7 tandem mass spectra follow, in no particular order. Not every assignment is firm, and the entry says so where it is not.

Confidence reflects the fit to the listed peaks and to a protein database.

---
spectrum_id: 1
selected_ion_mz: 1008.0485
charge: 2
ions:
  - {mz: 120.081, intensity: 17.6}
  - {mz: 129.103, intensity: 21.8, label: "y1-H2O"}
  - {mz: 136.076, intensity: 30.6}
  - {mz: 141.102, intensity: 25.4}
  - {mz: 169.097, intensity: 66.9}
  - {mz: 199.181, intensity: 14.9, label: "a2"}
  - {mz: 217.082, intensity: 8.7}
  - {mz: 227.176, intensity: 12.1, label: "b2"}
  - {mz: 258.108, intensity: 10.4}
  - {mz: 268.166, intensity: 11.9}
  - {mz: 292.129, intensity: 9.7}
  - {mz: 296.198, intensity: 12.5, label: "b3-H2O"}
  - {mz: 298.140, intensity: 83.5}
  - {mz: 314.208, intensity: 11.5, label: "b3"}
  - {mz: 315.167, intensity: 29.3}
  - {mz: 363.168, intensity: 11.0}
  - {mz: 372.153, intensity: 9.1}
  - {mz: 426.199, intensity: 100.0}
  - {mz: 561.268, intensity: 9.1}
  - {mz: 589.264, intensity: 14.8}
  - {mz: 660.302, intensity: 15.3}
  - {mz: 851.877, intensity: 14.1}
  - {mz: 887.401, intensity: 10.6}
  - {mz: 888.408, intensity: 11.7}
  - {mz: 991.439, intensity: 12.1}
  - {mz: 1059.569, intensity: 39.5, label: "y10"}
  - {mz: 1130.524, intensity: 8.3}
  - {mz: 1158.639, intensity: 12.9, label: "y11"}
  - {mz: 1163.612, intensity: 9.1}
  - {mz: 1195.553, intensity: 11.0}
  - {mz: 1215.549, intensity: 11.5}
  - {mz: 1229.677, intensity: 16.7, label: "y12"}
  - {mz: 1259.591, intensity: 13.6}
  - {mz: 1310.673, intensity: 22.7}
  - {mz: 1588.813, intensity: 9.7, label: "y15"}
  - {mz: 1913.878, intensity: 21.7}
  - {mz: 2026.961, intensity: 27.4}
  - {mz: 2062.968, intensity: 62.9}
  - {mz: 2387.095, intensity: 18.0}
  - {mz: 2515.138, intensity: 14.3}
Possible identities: {"LISITEEAVSELDGIQVAK": 0.90}
From protein: 5'-methylthioadenosine/S-adenosylhomocysteine nucleosidase (mtnN, O32028)
Residues: 125-143

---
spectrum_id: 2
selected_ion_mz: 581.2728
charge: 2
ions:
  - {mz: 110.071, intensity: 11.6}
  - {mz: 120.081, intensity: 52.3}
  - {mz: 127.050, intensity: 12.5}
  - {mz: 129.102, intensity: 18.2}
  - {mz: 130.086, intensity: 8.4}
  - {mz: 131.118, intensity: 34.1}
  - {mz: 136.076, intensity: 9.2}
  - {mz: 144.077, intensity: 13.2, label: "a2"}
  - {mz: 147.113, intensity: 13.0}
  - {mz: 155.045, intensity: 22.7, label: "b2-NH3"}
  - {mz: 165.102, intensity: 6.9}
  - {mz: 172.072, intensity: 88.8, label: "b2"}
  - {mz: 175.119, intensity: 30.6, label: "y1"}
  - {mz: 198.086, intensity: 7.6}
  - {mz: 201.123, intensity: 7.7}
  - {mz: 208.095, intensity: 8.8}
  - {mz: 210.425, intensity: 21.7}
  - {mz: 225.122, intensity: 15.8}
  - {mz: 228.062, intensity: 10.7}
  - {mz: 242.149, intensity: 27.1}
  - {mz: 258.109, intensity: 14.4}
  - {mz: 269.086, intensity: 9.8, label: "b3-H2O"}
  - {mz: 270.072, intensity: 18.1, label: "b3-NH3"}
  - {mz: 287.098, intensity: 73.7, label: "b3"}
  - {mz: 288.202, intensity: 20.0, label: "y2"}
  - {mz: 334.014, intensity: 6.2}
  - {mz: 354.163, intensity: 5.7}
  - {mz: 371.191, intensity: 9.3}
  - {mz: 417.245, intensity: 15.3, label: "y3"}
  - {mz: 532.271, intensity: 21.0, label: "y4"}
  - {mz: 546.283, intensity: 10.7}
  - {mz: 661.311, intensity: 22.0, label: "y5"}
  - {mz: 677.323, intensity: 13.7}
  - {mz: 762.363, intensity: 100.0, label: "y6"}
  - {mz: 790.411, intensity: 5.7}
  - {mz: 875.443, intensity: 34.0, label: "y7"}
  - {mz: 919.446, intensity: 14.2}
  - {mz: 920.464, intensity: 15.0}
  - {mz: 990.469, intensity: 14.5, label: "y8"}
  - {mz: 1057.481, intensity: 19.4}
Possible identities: {"NGDITEDELR": 0.99}
From protein: Ribosome-recycling factor (frr, P81101)
Residues: 145-154

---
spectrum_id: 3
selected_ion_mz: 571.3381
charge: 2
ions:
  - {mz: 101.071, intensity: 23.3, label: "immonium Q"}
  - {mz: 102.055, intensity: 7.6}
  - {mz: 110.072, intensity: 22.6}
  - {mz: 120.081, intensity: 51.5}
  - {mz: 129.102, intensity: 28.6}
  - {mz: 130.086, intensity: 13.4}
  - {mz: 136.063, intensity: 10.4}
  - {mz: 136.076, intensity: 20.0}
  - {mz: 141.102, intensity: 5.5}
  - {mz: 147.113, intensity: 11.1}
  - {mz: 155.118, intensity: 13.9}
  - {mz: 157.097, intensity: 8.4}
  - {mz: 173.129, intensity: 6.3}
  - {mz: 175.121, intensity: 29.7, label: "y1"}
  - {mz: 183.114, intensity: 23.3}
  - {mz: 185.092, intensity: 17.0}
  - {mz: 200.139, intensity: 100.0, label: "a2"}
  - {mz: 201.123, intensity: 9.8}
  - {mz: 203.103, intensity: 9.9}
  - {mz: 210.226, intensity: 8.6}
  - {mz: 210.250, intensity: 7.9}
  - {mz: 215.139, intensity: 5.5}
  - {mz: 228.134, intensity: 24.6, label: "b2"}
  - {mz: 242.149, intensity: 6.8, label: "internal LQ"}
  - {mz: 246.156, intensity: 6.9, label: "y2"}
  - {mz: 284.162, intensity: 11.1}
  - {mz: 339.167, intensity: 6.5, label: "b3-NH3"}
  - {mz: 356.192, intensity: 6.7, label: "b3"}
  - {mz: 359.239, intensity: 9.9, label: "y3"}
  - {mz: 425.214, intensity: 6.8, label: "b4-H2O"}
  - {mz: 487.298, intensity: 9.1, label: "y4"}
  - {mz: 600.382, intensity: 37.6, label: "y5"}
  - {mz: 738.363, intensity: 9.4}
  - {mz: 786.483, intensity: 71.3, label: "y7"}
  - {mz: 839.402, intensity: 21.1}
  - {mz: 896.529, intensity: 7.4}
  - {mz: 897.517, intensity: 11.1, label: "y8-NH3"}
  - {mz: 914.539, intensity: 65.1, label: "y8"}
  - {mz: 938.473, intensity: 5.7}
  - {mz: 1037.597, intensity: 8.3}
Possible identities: {"NLQSVLQLAR": 0.99}
From protein: Ribonuclease J2 (rnjB, O31760)
Residues: 259-268

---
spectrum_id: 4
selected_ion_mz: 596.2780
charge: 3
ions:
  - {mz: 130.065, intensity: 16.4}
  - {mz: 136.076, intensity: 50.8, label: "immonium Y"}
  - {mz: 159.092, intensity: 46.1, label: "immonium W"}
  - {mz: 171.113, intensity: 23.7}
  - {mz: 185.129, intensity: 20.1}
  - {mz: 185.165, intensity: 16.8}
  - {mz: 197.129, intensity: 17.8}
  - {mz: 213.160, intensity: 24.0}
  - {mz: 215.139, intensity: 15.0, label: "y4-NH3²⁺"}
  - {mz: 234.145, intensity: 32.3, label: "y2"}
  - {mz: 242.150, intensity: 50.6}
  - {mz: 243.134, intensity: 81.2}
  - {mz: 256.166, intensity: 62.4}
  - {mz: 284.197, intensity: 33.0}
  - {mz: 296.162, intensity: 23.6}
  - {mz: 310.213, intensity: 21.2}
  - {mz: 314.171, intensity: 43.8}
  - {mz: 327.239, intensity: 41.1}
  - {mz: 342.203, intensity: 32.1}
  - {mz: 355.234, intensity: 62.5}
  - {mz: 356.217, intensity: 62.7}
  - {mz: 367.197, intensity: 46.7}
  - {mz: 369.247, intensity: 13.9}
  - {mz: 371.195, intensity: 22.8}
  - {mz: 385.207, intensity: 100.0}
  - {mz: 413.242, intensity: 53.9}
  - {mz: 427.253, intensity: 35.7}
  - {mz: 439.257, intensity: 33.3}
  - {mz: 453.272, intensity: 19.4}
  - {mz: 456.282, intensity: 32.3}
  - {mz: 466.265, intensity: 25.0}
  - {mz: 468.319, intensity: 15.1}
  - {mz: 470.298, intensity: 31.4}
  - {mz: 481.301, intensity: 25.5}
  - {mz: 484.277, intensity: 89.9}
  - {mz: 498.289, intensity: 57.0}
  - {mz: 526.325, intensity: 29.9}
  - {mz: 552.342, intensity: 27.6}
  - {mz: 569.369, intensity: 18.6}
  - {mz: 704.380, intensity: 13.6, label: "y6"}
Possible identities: {"TSAEMVDWYEELVSK": 0.60, "something unlisted": 0.40}

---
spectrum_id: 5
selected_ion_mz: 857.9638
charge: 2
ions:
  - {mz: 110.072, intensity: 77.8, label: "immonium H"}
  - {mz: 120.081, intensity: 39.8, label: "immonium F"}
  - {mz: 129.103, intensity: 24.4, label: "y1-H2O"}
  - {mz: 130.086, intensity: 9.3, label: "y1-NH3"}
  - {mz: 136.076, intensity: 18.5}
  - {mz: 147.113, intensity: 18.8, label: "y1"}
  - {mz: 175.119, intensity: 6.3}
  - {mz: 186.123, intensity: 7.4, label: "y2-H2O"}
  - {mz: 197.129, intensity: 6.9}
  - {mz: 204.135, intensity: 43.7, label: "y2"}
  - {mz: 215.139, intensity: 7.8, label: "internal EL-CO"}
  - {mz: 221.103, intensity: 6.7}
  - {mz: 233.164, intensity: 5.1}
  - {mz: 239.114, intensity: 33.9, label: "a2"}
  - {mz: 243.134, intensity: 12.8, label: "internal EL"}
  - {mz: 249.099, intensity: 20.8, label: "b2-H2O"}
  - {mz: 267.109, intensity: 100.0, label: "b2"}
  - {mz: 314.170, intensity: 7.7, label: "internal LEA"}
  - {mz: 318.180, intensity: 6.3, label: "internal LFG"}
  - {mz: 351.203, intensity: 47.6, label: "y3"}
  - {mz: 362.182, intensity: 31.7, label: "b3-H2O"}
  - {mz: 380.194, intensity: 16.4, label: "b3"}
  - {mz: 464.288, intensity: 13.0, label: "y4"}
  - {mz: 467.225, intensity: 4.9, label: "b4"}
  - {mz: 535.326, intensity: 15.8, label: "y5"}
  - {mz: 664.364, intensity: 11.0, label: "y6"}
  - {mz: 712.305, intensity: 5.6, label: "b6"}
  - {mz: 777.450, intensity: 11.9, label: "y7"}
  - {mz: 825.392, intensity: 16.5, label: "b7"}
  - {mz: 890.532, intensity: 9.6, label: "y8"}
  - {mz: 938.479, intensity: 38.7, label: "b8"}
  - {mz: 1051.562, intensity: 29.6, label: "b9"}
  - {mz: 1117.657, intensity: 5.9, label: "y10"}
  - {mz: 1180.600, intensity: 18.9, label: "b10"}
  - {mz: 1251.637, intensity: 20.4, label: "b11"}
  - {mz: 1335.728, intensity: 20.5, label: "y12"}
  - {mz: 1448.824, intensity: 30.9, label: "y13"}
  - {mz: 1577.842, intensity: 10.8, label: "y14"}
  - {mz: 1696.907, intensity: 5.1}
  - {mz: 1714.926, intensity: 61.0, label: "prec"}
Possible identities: {"HELSMNLLLEALFGK": 0.99}
From protein: Uncharacterized zinc protease YmfH (ymfH, O31766)
Residues: 279-293

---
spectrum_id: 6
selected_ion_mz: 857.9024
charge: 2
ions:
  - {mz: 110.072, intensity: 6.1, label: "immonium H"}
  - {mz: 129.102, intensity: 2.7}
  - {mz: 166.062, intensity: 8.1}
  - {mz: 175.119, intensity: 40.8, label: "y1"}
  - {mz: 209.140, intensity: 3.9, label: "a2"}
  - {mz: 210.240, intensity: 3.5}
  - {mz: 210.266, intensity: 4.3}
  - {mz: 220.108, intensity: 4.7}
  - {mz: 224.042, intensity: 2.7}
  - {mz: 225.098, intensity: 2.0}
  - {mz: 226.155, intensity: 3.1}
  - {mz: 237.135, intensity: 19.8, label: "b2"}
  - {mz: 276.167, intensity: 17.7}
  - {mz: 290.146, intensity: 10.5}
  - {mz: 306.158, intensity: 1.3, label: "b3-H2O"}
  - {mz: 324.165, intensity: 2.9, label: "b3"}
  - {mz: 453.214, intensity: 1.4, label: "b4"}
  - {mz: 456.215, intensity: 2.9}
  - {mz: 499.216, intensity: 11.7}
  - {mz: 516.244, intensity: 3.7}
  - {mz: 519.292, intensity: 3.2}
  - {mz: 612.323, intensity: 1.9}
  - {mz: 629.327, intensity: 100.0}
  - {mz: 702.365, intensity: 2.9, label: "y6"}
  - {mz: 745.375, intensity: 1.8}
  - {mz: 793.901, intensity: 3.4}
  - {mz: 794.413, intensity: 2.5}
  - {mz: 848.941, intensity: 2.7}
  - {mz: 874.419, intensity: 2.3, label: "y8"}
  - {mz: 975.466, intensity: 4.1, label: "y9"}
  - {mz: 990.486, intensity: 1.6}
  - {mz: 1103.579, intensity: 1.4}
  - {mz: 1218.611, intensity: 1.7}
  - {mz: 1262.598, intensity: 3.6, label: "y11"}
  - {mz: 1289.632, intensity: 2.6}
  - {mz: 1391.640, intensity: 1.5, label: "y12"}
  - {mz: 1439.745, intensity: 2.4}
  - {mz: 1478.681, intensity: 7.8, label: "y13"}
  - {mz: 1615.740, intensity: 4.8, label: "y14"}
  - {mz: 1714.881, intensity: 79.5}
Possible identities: {"VHSEC[+71.0371]LTGDVFGSHR": 0.90}
From protein: Riboflavin biosynthesis protein RibBA (ribBA, P17620)
Residues: 252-266

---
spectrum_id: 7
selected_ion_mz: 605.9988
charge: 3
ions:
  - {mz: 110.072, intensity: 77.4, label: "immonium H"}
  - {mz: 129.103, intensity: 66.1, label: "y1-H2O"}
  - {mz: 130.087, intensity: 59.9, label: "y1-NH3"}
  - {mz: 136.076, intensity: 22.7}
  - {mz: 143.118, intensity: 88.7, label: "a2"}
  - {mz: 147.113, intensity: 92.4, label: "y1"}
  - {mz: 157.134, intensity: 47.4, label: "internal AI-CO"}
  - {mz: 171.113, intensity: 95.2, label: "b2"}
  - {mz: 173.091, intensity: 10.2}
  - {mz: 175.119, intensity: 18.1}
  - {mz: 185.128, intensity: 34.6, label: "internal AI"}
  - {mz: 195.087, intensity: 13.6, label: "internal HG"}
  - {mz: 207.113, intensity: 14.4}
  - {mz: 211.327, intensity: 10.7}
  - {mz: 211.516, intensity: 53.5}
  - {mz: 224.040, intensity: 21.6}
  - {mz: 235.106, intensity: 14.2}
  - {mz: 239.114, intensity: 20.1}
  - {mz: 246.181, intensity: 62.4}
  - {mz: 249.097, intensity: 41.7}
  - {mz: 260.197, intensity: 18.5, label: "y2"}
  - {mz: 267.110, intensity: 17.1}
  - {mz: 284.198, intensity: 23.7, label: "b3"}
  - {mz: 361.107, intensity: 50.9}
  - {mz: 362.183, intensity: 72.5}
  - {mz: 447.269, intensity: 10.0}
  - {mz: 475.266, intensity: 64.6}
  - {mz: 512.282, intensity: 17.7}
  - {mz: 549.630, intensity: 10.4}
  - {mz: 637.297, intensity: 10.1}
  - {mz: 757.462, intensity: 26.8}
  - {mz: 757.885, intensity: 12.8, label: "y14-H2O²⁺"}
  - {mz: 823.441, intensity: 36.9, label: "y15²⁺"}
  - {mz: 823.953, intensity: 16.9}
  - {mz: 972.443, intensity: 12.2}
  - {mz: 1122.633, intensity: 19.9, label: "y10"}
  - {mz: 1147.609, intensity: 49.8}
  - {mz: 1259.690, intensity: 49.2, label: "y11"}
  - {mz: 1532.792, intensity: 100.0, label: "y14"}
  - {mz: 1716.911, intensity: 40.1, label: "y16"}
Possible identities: {"VAIASDHGGVHIRNEIK": 0.90}
From protein: Putative sugar phosphate isomerase YwlF (ywlF, P39156)
Residues: 3-19

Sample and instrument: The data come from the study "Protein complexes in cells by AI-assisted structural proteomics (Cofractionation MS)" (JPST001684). The sample is from Bacillus subtilis subsp. subtilis str. 168. Digestion of the proteins employed trypsin. Measurements were performed with Q Exactive as the instrument.